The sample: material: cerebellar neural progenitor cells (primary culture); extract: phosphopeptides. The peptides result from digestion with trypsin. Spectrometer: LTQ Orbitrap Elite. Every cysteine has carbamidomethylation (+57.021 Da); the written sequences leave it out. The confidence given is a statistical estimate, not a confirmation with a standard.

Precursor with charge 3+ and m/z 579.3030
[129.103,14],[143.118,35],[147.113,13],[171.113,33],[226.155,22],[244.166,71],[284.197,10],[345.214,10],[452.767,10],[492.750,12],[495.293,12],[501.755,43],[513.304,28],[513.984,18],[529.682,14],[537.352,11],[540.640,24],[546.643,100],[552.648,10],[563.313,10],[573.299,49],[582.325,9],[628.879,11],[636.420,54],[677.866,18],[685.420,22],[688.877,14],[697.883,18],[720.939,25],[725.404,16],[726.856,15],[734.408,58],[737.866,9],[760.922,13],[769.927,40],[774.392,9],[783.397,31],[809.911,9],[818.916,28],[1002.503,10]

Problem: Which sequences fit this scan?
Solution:
1. VAIIRT(ph)PPKS(ph)PATPK [0.99]

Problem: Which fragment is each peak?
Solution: 129.103 = y1-H2O | 143.118 = a2 | 147.113 = y1 | 171.113 = b2 | 226.155 = y2-H2O | 244.166 = y2 | 284.197 = b3 | 345.214 = y3 | 452.767 = y9-H3PO4++ | 492.750 = y9-H2O++ | 495.293 = y5-H2O | 501.755 = y9++ | 513.304 = y5 | 546.643 = p-H3PO4+++ | 563.313 = b10-H3PO4++ | 573.299 = p-H2O+++ | 582.325 = y6-H3PO4 | 636.420 = b6-H3PO4 | 677.866 = y12-H3PO4++ | 697.883 = b13-H3PO4++ | 726.856 = y12++ | 737.866 = b13-H2O++ | 769.927 = y14-H3PO4++ | 774.392 = y13-H2O++ | 783.397 = y13++ | 809.911 = y14-H2O++ | 818.916 = y14++ | 1002.503 = y9

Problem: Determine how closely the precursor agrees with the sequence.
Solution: +2.1 ppm, based on a calculated m/z of 579.3018.

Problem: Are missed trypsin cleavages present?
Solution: 2 in total, after R5 and K9.